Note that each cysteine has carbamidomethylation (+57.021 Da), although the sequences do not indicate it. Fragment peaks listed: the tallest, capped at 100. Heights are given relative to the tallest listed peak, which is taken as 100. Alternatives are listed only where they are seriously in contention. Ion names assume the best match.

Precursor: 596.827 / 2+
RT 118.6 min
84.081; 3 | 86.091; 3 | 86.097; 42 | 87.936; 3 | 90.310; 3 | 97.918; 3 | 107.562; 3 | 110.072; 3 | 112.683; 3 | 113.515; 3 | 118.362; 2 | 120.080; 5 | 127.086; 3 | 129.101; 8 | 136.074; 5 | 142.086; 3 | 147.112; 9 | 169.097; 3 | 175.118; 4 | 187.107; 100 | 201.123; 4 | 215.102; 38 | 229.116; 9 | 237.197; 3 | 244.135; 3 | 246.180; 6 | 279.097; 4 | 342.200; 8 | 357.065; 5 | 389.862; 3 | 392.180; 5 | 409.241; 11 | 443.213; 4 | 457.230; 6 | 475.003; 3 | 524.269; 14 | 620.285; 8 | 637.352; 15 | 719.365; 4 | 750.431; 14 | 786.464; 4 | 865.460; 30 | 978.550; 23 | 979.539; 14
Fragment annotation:
147.112: y1
246.180: y2
409.241: y3
524.269: y4
637.352: y5
750.431: y6
865.460: y7
978.550: y8
215.102: b2
443.213: b4
129.101: y1-H2O
187.107: a2
201.123: int LD-CO
229.116: int LD
279.097: int DY
342.200: int LDL
392.180: int IDY
457.230: int DLID
84.081: Imm-K-NH3
86.097: Imm-L/I
136.074: Imm-Y
Rank 1: DVLDLIDYVK
Chance of being right: 0.99
Lower-ranked matches: none in contention
Formula: C55H89N11O18 | Theoretical neutral mass: 1191.6387 Da | Cleavages seen: 8 of 9 | Protein: UDP-N-acetylenolpyruvoylglucosamine reductase (murB, A0ABM5LWC3) | Residues whose order the peaks leave open: D1-V2

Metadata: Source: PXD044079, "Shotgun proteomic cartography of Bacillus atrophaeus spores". The sample comes from Bacillus atrophaeus ATCC 9372. The sample: strain: ATCC 9372; material: spores; extract: SDS-PAGE single band, trypsin digest. Enzyme: trypsin. Spectrometer: Q Exactive HF.